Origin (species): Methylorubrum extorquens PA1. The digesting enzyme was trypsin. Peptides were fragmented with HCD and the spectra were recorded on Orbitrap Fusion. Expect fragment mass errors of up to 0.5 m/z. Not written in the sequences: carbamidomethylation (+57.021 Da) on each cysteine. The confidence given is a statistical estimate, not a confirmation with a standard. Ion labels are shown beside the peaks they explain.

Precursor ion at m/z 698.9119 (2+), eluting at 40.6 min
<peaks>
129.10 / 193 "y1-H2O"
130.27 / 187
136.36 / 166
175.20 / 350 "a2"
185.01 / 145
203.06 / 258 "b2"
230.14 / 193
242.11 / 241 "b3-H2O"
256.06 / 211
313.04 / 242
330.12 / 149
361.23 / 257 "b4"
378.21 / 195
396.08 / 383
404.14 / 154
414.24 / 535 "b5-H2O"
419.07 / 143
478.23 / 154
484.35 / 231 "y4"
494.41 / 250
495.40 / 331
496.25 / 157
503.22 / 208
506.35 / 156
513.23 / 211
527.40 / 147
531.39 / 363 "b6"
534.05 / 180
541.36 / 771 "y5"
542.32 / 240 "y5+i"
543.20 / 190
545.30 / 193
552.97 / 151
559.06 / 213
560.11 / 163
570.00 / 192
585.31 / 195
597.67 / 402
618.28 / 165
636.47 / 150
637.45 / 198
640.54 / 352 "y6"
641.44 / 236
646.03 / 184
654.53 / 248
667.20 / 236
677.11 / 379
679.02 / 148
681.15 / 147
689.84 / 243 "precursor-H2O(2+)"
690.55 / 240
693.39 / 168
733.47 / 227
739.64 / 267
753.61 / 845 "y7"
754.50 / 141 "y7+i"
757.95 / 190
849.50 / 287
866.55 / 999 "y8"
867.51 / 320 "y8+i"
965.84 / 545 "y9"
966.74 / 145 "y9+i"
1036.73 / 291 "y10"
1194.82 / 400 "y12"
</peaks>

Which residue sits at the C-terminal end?
Residue: lysine (K).

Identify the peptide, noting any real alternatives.
TTGTAVILVGHVTK - 99%